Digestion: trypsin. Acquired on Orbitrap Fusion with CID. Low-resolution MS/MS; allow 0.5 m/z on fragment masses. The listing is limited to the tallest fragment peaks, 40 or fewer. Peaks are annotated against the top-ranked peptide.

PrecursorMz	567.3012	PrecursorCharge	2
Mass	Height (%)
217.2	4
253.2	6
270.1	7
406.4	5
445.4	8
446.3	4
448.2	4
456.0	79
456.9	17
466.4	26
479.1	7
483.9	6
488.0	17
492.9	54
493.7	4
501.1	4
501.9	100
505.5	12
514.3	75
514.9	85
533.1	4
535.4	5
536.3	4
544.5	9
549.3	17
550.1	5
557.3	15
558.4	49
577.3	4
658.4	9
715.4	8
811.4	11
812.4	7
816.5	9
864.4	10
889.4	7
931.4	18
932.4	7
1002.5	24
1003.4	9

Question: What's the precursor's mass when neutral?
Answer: 1132.588 Da, which is the difference m/z − 1.00728 multiplied by 2.

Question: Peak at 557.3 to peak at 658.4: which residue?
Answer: The distance between the peaks is 101.1, which fits the residue mass of threonine (T), 101.0.

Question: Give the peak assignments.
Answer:
y6: 577.3
y9: 864.4
b2: 270.1
b5: 557.3
b6: 658.4
b7: 715.4
b8: 816.5
b9: 931.4
b9(2+): 466.4
b10: 1002.5
b2-NH3: 253.2
b10-H2O(2+): 492.9
b10(2+) or y10-H2O(2+): 501.9
prec-H2O(2+): 558.4
b9 13C: 932.4
b10 13C: 1003.4

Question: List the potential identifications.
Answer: IRTGETGTDAI
Assignment confidence: 99%

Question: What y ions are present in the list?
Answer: y6 and y9.

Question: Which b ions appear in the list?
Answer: b2, b5, b6, b7, b8, b9 and b10.